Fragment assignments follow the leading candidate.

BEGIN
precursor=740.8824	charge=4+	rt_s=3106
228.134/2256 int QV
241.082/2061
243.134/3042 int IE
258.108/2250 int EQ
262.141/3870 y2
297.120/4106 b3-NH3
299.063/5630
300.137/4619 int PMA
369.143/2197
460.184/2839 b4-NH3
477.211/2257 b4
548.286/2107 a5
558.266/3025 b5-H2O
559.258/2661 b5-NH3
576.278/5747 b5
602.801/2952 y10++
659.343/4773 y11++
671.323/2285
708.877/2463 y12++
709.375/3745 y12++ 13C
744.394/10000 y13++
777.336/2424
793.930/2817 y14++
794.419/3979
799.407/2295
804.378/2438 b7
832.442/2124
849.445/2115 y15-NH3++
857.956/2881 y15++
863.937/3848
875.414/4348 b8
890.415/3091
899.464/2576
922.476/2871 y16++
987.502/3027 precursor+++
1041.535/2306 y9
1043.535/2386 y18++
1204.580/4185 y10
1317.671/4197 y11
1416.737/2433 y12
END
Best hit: QGQYVPMAIEEQVAVIYC[Carbamidomethyl]GVRGHLDK
Match confidence: 99%
Formula: C130H206N36O39S2
Monoisotopic mass: 2959.4684 Da
Mass error: +10.8 ppm
Share of listed intensity explained: 75%
Source protein: ATP synthase subunit alpha (GEV33_002943, A0A8J6LEG5)
Neutral mass: 2959.500 Da

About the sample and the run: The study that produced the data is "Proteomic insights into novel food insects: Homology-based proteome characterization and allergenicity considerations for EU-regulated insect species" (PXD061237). Sample conditions: material: dried whole insect powder. Peptides were generated by digestion with trypsin. MS/MS acquired on Q Exactive HF.